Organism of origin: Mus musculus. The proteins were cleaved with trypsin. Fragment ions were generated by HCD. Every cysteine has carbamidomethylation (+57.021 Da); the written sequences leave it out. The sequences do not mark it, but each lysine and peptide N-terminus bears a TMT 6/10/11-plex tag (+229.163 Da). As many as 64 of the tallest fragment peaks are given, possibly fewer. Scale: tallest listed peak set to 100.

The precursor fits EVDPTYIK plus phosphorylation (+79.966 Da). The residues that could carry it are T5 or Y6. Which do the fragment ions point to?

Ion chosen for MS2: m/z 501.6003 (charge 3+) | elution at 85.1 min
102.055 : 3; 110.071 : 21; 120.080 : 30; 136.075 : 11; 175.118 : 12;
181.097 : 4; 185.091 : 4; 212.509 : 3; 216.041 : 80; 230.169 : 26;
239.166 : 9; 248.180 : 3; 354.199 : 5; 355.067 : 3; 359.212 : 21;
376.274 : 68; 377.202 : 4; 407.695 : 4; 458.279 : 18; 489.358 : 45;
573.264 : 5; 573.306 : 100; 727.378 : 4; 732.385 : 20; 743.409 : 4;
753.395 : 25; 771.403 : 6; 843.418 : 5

The observation of y3 at 732.385 and b5 at 771.403 is consistent with Y6 and inconsistent with T5. The site is Y6, that is, EVDPTY[+79.9663]IK.

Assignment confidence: 98%
Interpreted peaks: immonium E = 102.06 | immonium Y = 136.08 | immonium Y(ph) = 216.04 | cleaved tag = 230.17 | b1 = 359.21 | y1 = 376.27 | b2 = 458.28 | y2 = 489.36 | b3 = 573.31 | y3 = 732.39 | a5 = 743.41 | b5-H2O = 753.40 | b5 = 771.40